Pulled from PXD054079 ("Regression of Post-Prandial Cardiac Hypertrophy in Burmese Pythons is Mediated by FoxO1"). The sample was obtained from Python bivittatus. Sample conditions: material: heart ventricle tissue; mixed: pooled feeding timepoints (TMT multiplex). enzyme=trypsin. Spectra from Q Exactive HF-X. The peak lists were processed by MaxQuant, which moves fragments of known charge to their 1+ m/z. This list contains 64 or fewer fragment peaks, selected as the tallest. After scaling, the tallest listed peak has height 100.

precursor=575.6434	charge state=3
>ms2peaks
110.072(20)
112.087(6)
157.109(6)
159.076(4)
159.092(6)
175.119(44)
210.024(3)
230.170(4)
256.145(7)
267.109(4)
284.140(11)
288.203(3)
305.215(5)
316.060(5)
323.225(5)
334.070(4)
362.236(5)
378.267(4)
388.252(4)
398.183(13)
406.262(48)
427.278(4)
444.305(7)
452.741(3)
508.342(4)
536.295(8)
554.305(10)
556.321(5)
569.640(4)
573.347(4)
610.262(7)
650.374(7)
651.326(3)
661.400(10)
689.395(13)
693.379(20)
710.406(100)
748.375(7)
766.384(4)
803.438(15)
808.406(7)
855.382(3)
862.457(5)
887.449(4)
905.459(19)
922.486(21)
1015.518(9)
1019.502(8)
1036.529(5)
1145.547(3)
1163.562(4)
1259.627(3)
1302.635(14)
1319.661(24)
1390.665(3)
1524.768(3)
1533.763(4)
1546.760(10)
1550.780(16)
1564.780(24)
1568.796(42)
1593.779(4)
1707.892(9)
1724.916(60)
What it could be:
  [+304.2071]-TPWNPDHEIRR, probability 99%
Mods: a TMTpro tag on the N-terminus
Elemental formula: C70[13C]7H118N22[15N]2O21
Calculated mass: 1723.9079 Da
Mass error: +0.3 ppm
Share of listed intensity explained: 74%
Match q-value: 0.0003
Protein match: Amine oxidase (LOC103048487, A0A9F2R8Q7)
Residues: 541-551
Residues whose order the peaks leave open: P2-W3, P5-D6, I9-R10
Fragment matches:
ion	m/z
y1	175.119
y3	444.305
y4	573.347
y5	710.406
y7	922.486
y8	1036.529
y10	1319.661
b1	406.262
b3	689.395
b4	803.438
b6	1015.518
y1-H2O	157.109
y3-NH3	427.278
y4-NH3	556.321
y5-NH3	693.379
y6-NH3	808.406
y7-NH3	905.459
y7-H2O(2+)	452.741
y8-NH3	1019.502
y10-NH3	1302.635
y10-H2O(2+)	651.326
a1	378.267
a3	661.400
precursor-H2O(3+)	569.640
precursor	1724.916
int(PW-CO)	256.145
int(HE)	267.109
int(PW)	284.140
int(PWN)	398.183
int(HEIR)	536.295
int(PWNPD)	610.262
int(PDHEIR)	748.375
H immonium	110.072
R-NH3 immonium	112.087
W immonium	159.092
tag ion	305.215